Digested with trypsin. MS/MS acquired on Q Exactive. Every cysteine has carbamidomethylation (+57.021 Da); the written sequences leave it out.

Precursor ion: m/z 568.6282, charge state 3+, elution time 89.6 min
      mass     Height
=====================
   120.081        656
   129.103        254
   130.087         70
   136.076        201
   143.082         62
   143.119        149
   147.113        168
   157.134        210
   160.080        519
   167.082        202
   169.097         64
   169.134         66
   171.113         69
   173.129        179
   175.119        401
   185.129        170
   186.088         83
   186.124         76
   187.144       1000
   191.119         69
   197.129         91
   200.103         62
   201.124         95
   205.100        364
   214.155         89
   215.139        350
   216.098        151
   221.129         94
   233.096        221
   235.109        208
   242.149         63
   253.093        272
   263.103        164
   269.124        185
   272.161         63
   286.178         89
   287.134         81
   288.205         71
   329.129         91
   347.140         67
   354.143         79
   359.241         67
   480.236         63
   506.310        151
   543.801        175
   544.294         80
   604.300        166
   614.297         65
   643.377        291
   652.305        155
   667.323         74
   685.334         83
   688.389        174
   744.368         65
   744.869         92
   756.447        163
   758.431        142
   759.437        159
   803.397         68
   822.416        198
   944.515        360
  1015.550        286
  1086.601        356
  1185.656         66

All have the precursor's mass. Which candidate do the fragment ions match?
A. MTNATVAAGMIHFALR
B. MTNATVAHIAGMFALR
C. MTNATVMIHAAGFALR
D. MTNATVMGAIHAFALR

Selected: A, MTNATVAAGMIHFALR. b and y ions that find a matching peak: 13 for A, 10 for B, 9 for C and 9 for D.

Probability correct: 99%
Assigned peaks:
y1 +R	175.119
y2 +L	288.205
y3 +A	359.241
y4 +F	506.310
y5 +H	643.377
y6 +I	756.447
y8 +GM	944.515
y9 +A	1015.550
y10 +A	1086.601
y10²⁺	543.801
y11 +V	1185.656
b2 +MT	233.096
b3 +N	347.140
b3-H2O	329.129
a2	205.100
int(AAG)	200.103
int(VAA)	242.149
int(TNA-H2O)	269.124
int(ATV)	272.161
int(TNA)	287.134
F immonium	120.081